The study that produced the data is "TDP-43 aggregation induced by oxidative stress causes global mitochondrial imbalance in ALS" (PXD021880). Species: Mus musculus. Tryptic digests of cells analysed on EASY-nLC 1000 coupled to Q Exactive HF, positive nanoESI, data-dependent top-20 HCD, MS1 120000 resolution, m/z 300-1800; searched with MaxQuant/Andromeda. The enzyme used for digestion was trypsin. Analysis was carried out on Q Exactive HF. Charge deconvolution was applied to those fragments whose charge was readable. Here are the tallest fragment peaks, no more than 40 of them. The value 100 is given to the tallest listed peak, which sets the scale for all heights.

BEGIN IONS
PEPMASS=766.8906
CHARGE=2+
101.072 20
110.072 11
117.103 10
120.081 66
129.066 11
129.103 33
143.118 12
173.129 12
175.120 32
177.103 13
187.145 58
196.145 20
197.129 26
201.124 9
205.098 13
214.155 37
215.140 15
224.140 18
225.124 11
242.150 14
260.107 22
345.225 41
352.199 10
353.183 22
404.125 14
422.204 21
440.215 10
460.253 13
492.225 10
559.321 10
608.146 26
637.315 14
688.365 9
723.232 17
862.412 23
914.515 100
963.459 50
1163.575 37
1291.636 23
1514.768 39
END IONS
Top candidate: QIQSLTC[Propionamide]EVDGLR
Estimated probability: 0.90
PTMs: propionamide on C7; Mass error: +0.1 ppm; Matched intensity: 54%; Cleavages seen: 9 of 12; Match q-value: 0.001; Source protein: Peripherin (Prph, P15331); Organism: Mus musculus; Neutral mass: 1531.767 Da; Stretches of unproven order: Q1-I2, S4-L5, G11-L12
Interpreted peaks: a1 at 101.07, int SL-CO at 173.13, y1 at 175.12, int LT-CO at 187.15, int LT-H2O at 197.13, int SL at 201.12, a2 at 214.16, int LT at 215.14, b2-H2O at 224.14, b2-NH3 at 225.12, b2 at 242.15, y3 at 345.23, b3-H2O at 352.20, b3-NH3 at 353.18, b4-NH3 at 440.22, y4 at 460.25, y5 at 559.32, y11-H2O^2 at 637.32, y6 at 688.37, y7 at 862.41, y8 at 963.46, y10 at 1163.58, y11 at 1291.64